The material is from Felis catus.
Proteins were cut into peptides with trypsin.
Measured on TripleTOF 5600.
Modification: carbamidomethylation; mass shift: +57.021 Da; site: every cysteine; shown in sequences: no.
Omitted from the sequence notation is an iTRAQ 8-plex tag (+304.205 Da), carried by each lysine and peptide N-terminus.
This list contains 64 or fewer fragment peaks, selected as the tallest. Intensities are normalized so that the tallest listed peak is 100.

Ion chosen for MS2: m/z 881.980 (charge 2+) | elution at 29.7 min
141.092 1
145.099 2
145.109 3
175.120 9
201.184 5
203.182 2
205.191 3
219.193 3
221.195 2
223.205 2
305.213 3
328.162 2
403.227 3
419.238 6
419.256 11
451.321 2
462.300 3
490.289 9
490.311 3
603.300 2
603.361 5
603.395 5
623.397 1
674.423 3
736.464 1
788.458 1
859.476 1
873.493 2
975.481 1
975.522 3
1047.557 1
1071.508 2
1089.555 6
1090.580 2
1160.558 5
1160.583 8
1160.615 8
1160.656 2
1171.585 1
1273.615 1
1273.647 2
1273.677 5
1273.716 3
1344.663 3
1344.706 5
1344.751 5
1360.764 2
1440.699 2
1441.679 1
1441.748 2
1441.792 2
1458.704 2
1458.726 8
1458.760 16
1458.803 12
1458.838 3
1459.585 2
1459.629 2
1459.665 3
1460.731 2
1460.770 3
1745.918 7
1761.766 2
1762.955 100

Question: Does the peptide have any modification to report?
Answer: The answer is no.

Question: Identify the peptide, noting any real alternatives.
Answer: NAIANASTLAEVER - 99%

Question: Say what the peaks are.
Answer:
175.12	y1
403.23	y3
603.30	y5
975.52	y9
1089.56	y10
1160.58	y11
1273.68	y12
1344.71	y13
419.26	b1
490.29	b2
674.42	b4
788.46	b5
1047.56	b8
1160.66	b9
1360.76	b11
1441.79	b12-H2O
462.30	a2
1762.96	precursor
305.21	cleaved tag

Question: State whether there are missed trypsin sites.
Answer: Zero.